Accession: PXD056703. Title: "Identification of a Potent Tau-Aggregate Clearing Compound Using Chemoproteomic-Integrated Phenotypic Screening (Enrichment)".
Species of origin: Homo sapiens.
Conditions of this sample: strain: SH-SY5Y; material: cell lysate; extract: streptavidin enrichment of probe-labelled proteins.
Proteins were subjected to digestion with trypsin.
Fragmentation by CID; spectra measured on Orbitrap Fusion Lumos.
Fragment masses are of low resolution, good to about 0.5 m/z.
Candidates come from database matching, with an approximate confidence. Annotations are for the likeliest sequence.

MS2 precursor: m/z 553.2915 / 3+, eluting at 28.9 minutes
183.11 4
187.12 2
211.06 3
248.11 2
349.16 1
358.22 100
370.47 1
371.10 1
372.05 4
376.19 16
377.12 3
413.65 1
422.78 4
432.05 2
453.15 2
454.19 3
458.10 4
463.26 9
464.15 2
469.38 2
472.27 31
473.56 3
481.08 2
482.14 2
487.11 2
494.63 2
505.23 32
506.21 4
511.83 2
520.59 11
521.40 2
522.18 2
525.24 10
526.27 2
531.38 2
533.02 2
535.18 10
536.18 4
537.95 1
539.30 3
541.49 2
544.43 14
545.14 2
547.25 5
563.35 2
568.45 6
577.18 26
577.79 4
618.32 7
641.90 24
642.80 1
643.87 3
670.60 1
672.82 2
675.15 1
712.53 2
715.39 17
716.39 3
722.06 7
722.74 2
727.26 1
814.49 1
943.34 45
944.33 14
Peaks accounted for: [(358.22, "y1-H2O or y4^2+"), (372.05, "b3"), (376.19, "y1"), (377.12, "y1 isotope"), (422.78, "y5^2+"), (463.26, "b8-H2O^2+"), (472.27, "b8^2+"), (505.23, "y2"), (506.21, "y2 isotope"), (520.59, "b9^2+"), (577.18, "b10^2+"), (618.32, "y3"), (641.90, "b11^2+"), (643.87, "y9^2+"), (715.39, "y4"), (716.39, "y4 isotope"), (722.06, "y10^2+"), (727.26, "b6"), (943.34, "b8"), (944.33, "b8 isotope")]
Likeliest peptide: SQRPEESEPLEK[TMT6plex]
Confidence: very strong, 99%
Mods: a TMT 6/10/11-plex tag on K12; Chemical formula: C67[13C]4H117N18[15N]O26; Error: +0.3 ppm; Intensity explained: 74%; Bond coverage: 8 of 11; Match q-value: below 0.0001; Precursor neutral mass: 1656.853 Da; Order taken from the database: S1-Q2, P4-E6